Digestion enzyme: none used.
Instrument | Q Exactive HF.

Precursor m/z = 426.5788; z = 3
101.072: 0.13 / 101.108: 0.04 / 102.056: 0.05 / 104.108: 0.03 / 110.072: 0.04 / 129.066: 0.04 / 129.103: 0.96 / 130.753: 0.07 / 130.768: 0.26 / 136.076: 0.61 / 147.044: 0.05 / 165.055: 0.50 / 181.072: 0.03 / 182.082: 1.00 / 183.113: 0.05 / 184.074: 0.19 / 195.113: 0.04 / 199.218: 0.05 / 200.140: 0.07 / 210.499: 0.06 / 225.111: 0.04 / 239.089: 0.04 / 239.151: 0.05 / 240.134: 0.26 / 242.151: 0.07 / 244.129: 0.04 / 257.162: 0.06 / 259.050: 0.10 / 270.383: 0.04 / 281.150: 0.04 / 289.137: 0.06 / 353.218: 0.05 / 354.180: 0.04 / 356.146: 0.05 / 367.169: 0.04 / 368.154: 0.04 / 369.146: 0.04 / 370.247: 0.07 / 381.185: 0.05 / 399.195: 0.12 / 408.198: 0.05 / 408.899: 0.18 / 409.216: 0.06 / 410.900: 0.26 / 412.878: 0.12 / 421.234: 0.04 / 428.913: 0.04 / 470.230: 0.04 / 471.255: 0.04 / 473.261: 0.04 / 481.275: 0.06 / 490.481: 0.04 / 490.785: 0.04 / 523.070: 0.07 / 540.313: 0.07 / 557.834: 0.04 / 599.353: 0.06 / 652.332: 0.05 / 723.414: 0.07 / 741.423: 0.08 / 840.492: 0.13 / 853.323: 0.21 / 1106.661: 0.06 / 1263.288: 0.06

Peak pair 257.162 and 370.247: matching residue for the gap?
Here the gap is 113.085, a match for leucine or isoleucine (L/I) with its residue mass of 113.084.

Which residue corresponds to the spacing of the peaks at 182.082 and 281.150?
The gap comes to 99.068. The residue that fits is valine (V), residue mass 99.068.

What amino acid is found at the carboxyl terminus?
Tyrosine, written Y.

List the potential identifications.
KQLQKDKQVY - 0.99

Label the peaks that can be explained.
182.08 is y1, 281.15 is y2, 652.33 is y5, 257.16 is b2, 370.25 is b3, 741.42 is b6, 239.15 is b2-H2O, 240.13 is b2-NH3, 353.22 is b3-NH3, 481.28 is b4-NH3, 723.41 is b6-H2O, 490.79 is b8-NH3++, 540.31 is b9-NH3++, 101.11 is a1, 471.26 is DKQV internal, 101.07 is imm Q, 136.08 is imm Y

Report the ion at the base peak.
The ion y1 accounts for m/z 182.082: the last residue (Y), charge 1+.

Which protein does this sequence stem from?
Guanine nucleotide-binding protein G(s) subunit alpha isoforms short (GNAS, P63092), residues 28 to 37.